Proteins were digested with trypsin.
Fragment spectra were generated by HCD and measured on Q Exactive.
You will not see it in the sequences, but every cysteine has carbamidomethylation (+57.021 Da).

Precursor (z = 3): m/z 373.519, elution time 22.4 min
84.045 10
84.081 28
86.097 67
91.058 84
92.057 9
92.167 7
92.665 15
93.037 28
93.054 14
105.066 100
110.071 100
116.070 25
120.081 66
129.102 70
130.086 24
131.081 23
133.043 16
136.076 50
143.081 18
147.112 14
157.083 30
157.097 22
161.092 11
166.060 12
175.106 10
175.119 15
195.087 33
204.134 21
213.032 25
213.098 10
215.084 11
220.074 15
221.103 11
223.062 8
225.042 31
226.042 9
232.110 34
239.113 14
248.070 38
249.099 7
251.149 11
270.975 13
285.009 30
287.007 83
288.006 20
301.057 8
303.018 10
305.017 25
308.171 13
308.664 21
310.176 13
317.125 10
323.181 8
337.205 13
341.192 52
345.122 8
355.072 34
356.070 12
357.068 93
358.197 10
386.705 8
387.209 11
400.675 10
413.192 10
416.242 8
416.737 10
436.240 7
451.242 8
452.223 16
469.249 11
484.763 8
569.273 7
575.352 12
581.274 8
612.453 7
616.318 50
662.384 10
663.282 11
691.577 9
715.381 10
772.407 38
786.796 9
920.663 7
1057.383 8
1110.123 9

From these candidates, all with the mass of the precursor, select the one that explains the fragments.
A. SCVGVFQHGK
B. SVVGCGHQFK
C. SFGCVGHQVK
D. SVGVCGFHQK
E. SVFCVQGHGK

A, namely SCVGVFQHGK.

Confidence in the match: very high, 99%
Identified fragments: 147.112: y1, 204.134: y2, 341.192: y3, 469.249: y4, 616.318: y5, 308.664: y5^2, 715.381: y6, 358.197: y6^2, 772.407: y7, 386.705: y7^2, 436.240: y8^2, 248.070: b2, 129.102: y1-H2O, 130.086: y1-NH3, 323.181: y3-H2O, 451.242: y4-H2O, 452.223: y4-NH3, 220.074: a2, 317.125: internal CVG, 413.192: internal FQH, 84.045: Q-NH3 immonium, 84.081: K-NH3 immonium, 110.071: H immonium, 120.081: F immonium, 133.043: C(cam) immonium